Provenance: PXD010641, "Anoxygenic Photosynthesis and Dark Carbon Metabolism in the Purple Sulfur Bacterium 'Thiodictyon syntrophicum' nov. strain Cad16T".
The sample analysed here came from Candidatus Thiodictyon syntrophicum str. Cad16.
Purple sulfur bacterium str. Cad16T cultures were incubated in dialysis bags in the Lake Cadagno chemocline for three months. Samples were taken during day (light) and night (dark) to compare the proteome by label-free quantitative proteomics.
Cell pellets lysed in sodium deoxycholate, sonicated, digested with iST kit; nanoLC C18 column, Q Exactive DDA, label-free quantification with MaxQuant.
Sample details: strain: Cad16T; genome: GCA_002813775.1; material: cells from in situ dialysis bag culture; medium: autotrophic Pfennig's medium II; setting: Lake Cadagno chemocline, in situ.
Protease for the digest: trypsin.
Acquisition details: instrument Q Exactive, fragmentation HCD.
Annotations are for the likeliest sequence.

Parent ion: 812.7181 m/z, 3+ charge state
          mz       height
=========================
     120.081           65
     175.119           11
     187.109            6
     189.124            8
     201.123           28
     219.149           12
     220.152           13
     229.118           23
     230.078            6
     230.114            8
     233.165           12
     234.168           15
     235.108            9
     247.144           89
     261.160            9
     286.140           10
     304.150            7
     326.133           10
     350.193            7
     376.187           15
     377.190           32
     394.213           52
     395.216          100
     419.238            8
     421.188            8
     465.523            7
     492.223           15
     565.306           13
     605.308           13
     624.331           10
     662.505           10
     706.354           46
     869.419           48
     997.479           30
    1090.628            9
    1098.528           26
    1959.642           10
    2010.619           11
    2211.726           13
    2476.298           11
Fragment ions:
- 120.081: immonium F
- 175.119: y1
- 201.123: a2
- 229.118: b2
- 326.133: b3-H2O
- 421.188: y3
- 492.223: y4
- 605.308: y5
- 706.354: y6
- 869.419: y7
- 997.479: y8
- 1098.528: y9
Sequences that fit: {"EVDFFSIGTNDLTQYTLAMDR": "90%"}
Modifications: none
Calculated mass: 2435.1315 Da
Bond coverage: 9 of 20
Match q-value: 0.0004
Protein match: phosphoenolpyruvate--protein phosphotransferase (THSYN_16765, A0A2K8UBK4)
Residues: 718-738
Organism: Candidatus Thiodictyon
Order not fixed by the main ion series: E1-V2, D3-L12, M19-D20